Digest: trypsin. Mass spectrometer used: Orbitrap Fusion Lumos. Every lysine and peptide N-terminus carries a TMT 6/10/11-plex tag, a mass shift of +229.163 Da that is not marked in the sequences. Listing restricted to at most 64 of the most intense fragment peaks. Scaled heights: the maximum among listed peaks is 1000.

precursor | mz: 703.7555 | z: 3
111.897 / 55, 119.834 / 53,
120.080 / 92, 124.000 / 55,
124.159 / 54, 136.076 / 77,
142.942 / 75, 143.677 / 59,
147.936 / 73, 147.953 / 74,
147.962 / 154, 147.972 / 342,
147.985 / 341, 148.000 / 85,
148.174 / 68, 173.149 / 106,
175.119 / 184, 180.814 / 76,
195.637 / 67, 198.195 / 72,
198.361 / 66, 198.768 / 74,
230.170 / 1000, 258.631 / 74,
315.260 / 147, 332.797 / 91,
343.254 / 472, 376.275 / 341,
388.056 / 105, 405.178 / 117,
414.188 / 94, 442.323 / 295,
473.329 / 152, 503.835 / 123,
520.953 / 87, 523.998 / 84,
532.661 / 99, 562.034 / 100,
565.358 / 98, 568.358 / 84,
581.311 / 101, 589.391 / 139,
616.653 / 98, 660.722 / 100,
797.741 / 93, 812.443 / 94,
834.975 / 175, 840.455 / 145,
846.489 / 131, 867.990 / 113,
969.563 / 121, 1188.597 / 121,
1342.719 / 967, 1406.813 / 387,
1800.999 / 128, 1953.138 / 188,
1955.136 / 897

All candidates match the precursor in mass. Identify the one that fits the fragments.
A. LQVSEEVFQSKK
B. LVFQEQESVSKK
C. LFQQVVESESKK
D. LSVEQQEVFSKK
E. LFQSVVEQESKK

Choice B, LVFQEQESVSKK. Count of matched b and y ions: 2 for A, 7 for B, 2 for C, 2 for D and 2 for E.

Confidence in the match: almost certain
Fragment annotation:
imm F: 120.08
whole tag: 230.17
a1: 315.26
b1: 343.25
y1: 376.28
b2: 442.32
y5^2: 503.84
y6^2: 568.36
b3: 589.39
b5: 846.49